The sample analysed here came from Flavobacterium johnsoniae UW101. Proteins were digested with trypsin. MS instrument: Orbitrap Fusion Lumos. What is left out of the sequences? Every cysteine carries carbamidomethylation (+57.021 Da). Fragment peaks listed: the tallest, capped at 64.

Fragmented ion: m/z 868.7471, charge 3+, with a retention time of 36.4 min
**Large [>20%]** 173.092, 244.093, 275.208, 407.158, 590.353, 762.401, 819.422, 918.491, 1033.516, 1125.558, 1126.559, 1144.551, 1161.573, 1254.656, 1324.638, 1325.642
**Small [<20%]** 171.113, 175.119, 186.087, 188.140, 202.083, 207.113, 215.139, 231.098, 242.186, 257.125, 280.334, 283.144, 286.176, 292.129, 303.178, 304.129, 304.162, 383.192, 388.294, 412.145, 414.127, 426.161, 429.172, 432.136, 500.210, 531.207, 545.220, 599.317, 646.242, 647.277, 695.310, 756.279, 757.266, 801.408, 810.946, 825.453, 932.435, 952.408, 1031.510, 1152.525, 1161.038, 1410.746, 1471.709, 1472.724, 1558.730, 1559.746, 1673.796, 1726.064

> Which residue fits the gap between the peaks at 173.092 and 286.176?
The match is leucine or isoleucine (L/I): gap 113.084, residue mass 113.084.

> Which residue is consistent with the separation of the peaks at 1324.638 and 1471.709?
The gap equals 147.071 and corresponds to phenylalanine (F), which has a residue mass of 147.068.

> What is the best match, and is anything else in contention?
TAIGQQDAFNSFYQDVGGDSDIKK [0.99]

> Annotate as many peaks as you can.
171.113  int IG
173.092  b2
186.087  int GQ
202.083  int NS
242.186  int IK
244.093  int QD
257.125  int QQ
275.208  y2
286.176  b3
292.129  int YQ
388.294  y3
407.158  int YQD
429.172  int GQQD
590.353  y5
599.317  b6
762.401  y7
801.408  y8-H2O
819.422  y8
918.491  y9
1033.516  y10
1144.551  y11-NH3
1161.573  y11
1324.638  y12
1325.642  y12 isotope
1471.709  y13
1472.724  y13 isotope
1558.730  y14
1559.746  y14 isotope

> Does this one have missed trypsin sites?
1 skipped, after K23.

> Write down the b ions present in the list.
b2, b3 and b6.

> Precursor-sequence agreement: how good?
Error +2.1 ppm vs. calculated m/z 868.7453.